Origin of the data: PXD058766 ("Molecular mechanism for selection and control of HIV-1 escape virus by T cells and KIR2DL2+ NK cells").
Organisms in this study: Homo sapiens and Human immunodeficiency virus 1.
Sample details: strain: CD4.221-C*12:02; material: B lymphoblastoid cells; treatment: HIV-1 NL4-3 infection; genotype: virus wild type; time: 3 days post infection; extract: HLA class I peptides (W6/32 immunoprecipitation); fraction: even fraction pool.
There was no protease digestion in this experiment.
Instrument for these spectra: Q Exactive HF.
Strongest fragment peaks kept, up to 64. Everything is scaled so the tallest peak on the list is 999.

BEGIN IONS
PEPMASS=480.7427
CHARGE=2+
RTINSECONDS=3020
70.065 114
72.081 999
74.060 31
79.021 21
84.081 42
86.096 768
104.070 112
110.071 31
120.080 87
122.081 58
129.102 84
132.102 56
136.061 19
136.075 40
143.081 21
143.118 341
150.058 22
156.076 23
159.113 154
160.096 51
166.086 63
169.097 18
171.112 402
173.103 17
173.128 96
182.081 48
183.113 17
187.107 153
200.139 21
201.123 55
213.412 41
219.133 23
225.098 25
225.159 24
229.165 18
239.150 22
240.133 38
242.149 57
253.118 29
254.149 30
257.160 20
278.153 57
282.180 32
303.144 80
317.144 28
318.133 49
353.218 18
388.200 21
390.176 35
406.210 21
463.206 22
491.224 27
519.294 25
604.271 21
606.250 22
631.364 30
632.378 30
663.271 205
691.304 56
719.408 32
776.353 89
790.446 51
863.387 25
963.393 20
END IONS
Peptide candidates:
1. VAVSVDSHF | 99%
Elemental formula: C43H65N11O14; Monoisotopic mass: 959.4712 Da; Error: -0.4 ppm; Explained intensity: 40%; Bonds covered: 6 of 8; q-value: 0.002; Protein match: Thioredoxin-dependent peroxide reductase, mitochondrial (PRDX3, P30048); Organism: Homo sapiens; Measured neutral mass: 959.471 Da
Annotation: y1+ +F 166.086, y2+ +H 303.144, y3+ +S 390.176, y5+ +VD 604.271, y6+ +S 691.304, b2+ +VA 171.112, a2+ 143.118, Imm-V 72.081, Imm-H 110.071, Imm-F 120.080